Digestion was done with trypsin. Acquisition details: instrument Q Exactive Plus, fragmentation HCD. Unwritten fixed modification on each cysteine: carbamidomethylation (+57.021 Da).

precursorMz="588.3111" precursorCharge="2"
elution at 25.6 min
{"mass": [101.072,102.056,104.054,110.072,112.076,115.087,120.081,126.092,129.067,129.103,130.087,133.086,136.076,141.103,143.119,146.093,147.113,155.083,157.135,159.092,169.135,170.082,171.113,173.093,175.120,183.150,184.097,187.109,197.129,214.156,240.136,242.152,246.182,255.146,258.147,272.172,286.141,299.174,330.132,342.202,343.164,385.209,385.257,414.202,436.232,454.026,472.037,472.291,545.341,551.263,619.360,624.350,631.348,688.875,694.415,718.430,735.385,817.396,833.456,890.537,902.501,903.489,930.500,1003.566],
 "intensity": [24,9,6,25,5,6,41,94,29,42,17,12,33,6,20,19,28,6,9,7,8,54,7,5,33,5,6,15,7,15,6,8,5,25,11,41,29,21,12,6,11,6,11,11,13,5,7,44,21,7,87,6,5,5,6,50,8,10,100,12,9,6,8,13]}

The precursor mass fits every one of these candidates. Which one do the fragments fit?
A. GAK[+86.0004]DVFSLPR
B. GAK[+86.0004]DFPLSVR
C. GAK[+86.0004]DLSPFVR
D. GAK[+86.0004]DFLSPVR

A

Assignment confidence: 0.99
Interpreted peaks: a2 101.07, Imm-F 120.08, b2 129.07, y1 175.12, y2-NH3 255.15, int. AK[+86.0004]-CO 258.15, y2 272.17, int. AK[+86.0004] 286.14, int. K[+86.0004]D 330.13, b3 343.16, y3 385.26, y4 472.29, y5 619.36, y6 718.43, y7 833.46